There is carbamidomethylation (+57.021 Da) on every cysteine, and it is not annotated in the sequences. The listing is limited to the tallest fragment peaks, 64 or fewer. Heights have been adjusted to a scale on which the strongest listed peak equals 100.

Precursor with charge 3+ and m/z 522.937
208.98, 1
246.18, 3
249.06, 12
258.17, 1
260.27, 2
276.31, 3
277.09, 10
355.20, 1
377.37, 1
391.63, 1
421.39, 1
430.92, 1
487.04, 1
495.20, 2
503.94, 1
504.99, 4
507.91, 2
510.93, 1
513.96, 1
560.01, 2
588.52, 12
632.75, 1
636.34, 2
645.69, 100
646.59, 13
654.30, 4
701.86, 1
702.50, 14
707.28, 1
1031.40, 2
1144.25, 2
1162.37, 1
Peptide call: YLDGEEITKEELK
Estimated confidence: firm, 99%
PTMs: none
Monoisotopic mass: 1565.7825 Da
Intensity explained: 68%
Cleavages seen: 4 of 12
From protein: Elongation factor G (fusA, A0A2T5IP98)
Protein positions: 230-242
Protein's organism: Trichococcus patagoniensis
Order not shown by the fragments: Y1-L2, G4-E5, E6-E11, L12-K13
Annotated peaks:
495.20: y8^2
588.52: y10^2
277.09: b2
654.30: b11^2
249.06: a2
645.69: y11^2 or b11-18^2

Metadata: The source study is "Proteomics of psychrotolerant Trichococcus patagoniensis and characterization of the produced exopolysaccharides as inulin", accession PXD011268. Source species: Trichococcus patagoniensis. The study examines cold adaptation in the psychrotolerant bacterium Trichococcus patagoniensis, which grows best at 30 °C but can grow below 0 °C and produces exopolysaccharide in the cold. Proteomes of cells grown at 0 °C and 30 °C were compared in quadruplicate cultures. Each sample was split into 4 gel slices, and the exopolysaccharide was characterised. Sample conditions: strain: DSM 18806T; material: cells; treatment: growth at 0 °C; extract: French press lysate, in-gel tryptic digest; fraction: gel slice b. Proteins were cut into peptides with trypsin. Measured on LTQ Orbitrap (CID). The fragment scans are low resolution (about ±0.5 m/z).